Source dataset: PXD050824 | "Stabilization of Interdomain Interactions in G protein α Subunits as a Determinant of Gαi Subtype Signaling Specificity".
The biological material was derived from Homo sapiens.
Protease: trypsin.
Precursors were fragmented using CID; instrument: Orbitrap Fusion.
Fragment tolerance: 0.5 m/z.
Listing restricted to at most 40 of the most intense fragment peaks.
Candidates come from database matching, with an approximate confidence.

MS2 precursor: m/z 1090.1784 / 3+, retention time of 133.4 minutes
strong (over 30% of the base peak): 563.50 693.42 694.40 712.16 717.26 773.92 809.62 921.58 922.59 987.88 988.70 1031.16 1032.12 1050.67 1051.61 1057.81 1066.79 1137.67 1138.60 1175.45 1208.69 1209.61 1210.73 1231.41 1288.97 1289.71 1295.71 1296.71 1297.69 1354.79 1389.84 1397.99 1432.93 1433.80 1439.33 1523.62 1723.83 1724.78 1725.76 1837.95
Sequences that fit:
1. (tmt)-MDSYTSYC(cam)NAVSDLHSASEIDMSVK(tmt): probable
Modifications: a TMT 6/10/11-plex tag on the N-terminus, carbamidomethylation on C8 and a TMT 6/10/11-plex tag on K25
Cleavages seen: 10 of 24
Taxon: Homo sapiens
Order not shown by the fragments: M1-D13, M22-S23, V24-K25
Assignments: 693.42: y4; 921.58: y6; 922.59: y6 13C; 987.88: b15++; 1031.16: b16++; 1050.67: y7; 1066.79: b17++; 1137.67: y8; 1138.60: y8 13C; 1208.69: y9; 1231.41: b20++; 1288.97: b21++; 1295.71: y10; 1397.99: b23++; 1432.93: y11; 1723.83: b13; 1724.78: b13 13C